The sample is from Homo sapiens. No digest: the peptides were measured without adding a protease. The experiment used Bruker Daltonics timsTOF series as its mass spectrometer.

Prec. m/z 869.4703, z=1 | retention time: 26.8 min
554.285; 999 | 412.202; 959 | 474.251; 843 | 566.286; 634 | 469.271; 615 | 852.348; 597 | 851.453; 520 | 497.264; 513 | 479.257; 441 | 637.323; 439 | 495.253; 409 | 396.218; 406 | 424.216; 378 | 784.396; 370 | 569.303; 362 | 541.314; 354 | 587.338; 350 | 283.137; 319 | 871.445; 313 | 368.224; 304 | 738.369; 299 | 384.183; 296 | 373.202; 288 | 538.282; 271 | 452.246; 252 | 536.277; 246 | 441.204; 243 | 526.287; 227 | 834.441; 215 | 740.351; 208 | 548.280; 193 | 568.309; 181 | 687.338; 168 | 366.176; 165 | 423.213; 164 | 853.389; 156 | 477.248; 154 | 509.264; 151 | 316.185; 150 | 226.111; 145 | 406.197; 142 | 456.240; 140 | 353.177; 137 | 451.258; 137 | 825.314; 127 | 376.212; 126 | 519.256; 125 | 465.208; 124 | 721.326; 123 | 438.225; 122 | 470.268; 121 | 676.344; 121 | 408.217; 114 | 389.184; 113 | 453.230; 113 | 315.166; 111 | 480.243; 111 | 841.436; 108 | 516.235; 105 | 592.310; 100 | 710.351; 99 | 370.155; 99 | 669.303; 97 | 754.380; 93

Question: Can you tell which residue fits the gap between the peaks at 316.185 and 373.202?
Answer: The peaks are 57.017 apart, matching glycine (G) with residue mass 57.021.

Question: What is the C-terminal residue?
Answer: Leucine or isoleucine, symbol L/I.

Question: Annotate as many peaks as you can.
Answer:
316.19  y3 +PSL
373.20  y4 +G
474.25  y5 +T
587.34  y6 +I
283.14  b3 +GPQ
396.22  b4 +I
497.26  b5 +T
554.29  b6 +G
738.37  b8 +PS
456.24  y5-H2O
479.26  b5-H2O
480.24  b5-NH3
536.28  b6-H2O
368.22  a4
469.27  a5
526.29  a6
851.45  prec-H2O
470.27  a5+i

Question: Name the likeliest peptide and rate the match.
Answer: GPQITGPSL 0.99

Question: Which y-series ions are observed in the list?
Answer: y3, y4, y5 and y6.